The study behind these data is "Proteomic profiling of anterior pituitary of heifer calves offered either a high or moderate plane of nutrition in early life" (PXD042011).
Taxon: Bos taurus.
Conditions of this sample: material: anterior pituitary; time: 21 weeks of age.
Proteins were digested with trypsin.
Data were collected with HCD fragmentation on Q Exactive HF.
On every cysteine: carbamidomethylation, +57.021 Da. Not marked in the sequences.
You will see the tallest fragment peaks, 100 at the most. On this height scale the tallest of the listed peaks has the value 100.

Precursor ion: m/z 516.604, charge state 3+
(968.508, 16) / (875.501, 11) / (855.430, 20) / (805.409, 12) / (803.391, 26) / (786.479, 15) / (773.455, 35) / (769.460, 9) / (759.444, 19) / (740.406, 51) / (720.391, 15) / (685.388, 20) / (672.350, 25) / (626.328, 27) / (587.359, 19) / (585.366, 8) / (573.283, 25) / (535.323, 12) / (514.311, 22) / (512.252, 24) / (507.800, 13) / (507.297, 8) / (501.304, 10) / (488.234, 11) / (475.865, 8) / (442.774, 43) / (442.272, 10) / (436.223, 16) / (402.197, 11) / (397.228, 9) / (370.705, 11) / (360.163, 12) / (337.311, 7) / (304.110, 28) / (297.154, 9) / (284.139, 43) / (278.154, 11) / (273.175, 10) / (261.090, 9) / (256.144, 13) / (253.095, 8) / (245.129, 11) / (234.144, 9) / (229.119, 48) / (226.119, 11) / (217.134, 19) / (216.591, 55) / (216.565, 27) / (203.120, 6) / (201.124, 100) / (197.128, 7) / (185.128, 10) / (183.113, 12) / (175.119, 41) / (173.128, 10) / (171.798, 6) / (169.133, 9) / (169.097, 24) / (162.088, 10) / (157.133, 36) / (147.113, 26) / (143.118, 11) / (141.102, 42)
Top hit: GAPAPWLDPEGPGKR - 0.99
Chemical formula: C70H106N20O20 | Theoretical neutral mass: 1546.7892 Da | Cleavages seen: 7 of 14 | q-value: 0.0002 | Protein match: Rab effector Noc2 (RPH3AL, G3X872) | Position in protein: 280-294 | Protein's organism: Bos taurus
What each peak is:
175.119,y1
514.311,y5
740.406,y7
370.705,y7++
855.430,y8
968.508,y9
626.328,y11++
226.119,b3
297.154,b4